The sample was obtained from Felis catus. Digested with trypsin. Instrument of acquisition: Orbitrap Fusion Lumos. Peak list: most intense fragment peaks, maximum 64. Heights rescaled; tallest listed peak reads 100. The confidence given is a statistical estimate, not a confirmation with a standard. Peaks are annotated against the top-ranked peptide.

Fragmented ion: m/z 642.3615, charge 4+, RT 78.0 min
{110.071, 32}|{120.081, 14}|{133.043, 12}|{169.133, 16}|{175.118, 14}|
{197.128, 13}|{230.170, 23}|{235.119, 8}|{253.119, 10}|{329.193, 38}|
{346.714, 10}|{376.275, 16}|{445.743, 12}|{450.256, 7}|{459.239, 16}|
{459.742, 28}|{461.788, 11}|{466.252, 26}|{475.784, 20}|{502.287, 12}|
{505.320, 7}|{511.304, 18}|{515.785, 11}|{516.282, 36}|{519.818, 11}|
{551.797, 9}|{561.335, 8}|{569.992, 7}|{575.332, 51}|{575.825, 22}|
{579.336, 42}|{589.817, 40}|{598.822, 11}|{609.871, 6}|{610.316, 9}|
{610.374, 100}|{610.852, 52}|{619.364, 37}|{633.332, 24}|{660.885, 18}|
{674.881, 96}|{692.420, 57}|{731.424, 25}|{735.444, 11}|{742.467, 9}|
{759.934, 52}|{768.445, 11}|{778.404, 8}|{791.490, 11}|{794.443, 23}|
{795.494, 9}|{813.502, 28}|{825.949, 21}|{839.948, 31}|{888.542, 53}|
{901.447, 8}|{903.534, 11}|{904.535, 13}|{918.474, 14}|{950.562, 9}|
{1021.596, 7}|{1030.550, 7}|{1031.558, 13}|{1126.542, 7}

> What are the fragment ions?
175.118 → y1 +R
329.193 → y3 +PG
466.252 → y4 +H
579.336 → y5 +I
692.420 → y6 +I
346.714 → y6++
791.490 → y7 +V
888.542 → y8 +P
742.467 → b5
813.502 → b6 +A
950.562 → b7 +H
475.784 → b7++
1021.596 → b8 +A
511.304 → b8++
575.332 → b9++ +Q
610.852 → b10++ +A
674.881 → b11++ +Q
731.424 → b12++ +L
759.934 → b13++ +G
839.948 → b14++ +C(+57.02)
795.494 → b6-H2O
169.133 → int. PV-CO
197.128 → int. PV
235.119 → int. HP
110.071 → immonium H
133.043 → immonium C(cam)
230.170 → tag ion

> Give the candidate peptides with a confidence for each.
#1 (+229.16)-VLQATAHAQAQLGC(+57.02)PVIIHPGR - 0.99

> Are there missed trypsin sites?
No missed cleavages.

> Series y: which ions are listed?
y1, y3, y4, y5, y6, y7 and y8.

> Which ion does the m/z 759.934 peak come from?
The peak at m/z 759.934 is assigned to b13++, which represents the first 13 residues (VLQATAHAQAQLG), charge 2+.

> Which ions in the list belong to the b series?
b5, b6, b7, b8, b9, b10, b11, b12, b13 and b14.